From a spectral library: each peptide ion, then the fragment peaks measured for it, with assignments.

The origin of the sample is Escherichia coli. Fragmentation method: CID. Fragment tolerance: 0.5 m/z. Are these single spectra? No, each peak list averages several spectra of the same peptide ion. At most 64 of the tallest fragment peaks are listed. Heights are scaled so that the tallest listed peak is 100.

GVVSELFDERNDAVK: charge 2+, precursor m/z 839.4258
317.2	23	y3
468.2	9	?
504.3	14	?
511.2	12	?
515.2	11	?
546.3	11	y5
567.3	13	?
585.1	14	b6
586.1	13	?
603.6	22	y10(2+)
604.3	10	?
624.2	13	?
630.5	13	?
658.3	9	?
668.4	10	y11(2+)
683.3	11	?
685.3	14	?
702.3	68	y6
703.3	55	?
704.3	16	?
708.3	10	?
711.8	37	y12(2+)
712.4	14	?
714.2	12	b7-H2O
716.9	17	?
732.2	11	b7
745.6	12	?
757.5	9	?
761.2	40	y13(2+)
762.2	11	?
763.3	17	?
775.2	11	?
776.4	9	?
811.2	9	?
813.3	93	?
814.3	38	?
815.3	11	?
821.5	31	?
822.5	24	?
830.2	60	prec-H2O(2+)
831.1	100	y7
915.4	19	?
916.4	9	?
946.4	32	y8
947.3	13	y8 iso1
976.0	9	?
1075.3	9	y9-H2O
1093.3	52	y9
1094.3	15	y9 iso1
1132.3	12	b10
1206.5	28	y10
1207.2	12	?
1246.3	10	b11
1248.3	10	?
1249.4	9	?
1361.4	83	b12
1362.4	37	b12 iso1
1363.5	10	?
1422.4	12	y12
1432.3	50	b13
1433.4	20	b13 iso1
1531.4	88	b14
1532.4	40	b14 iso1
1533.4	13	?
Est. probability: 99%

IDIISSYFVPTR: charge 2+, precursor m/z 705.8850
311.3	9	?
341.9	12	?
373.2	100	y3
374.3	18	y3 iso1
454.2	10	y4-H2O
455.4	12	b4
472.3	47	y4
473.3	13	y4 iso1
525.1	6	?
542.3	6	b5
582.9	10	?
591.7	9	?
592.2	6	?
611.3	10	b6-H2O
619.3	51	y5
620.3	20	y5 iso1
621.4	6	?
629.6	8	?
630.5	6	?
642.4	17	?
655.6	6	?
661.8	8	?
673.0	17	?
679.6	10	?
688.5	6	?
755.8	5	?
767.2	9	?
774.4	8	b7-H2O
780.0	9	?
782.5	20	y6
783.4	11	y6 iso1
792.4	16	b7
793.0	6	?
794.6	6	?
824.6	18	?
825.9	7	?
827.7	8	?
869.3	27	y7
870.5	11	?
872.8	8	?
881.1	10	?
892.8	7	?
906.7	11	?
907.5	17	?
908.2	6	?
921.5	20	b8-H2O
922.2	6	?
924.7	6	?
925.6	28	?
926.6	18	?
939.4	24	b8
940.2	13	?
956.5	68	y8
957.6	25	y8 iso1
958.3	7	?
1002.3	7	?
1010.1	9	?
1020.2	31	?
1021.4	18	?
1038.2	53	?
1039.3	36	?
1040.2	12	?
1069.5	14	y9
1070.6	10	y9 iso1
Est. probability: 99%